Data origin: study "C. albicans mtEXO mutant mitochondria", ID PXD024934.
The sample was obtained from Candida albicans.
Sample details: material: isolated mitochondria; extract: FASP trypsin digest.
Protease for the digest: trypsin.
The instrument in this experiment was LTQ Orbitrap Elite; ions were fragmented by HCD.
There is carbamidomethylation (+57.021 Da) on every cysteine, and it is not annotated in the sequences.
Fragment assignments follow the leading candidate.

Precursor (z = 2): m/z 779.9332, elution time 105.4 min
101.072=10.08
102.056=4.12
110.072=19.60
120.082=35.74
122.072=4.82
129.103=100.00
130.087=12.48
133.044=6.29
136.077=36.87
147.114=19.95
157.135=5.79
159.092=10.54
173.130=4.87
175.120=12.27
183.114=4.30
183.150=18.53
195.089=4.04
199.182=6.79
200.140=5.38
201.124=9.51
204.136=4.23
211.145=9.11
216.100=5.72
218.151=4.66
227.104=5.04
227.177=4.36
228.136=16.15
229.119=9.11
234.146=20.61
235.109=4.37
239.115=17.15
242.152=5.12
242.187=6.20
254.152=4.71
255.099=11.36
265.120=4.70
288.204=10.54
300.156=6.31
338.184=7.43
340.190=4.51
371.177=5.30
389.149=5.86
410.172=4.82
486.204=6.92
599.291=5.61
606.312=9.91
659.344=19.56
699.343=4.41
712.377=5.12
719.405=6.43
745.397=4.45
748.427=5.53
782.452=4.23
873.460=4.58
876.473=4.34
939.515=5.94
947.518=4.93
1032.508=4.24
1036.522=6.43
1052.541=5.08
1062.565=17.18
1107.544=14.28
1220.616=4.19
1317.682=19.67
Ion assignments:
129.103,y1-H2O
130.087,y1-NH3
133.044,immonium C(cam)
147.114,y1
234.146,y2
242.187,b2
371.177,internal PLC
389.149,internal LCD
486.204,internal PLCD
599.291,internal PLCDL
606.312,y6
659.344,y12^2
712.377,internal PLCDLL
719.405,y7
947.518,y9
1107.544,y10
1220.616,y11
1317.682,y12
Peptide candidates:
1. IKPLCDLLSVADSK: near certain, 99%
Modifications: only the fixed ones | Molecular formula: C68H119N17O22S | Bonds covered: 8 of 13 | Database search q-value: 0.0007 | Organism: Candida albicans | Measured neutral mass: 1557.852 Da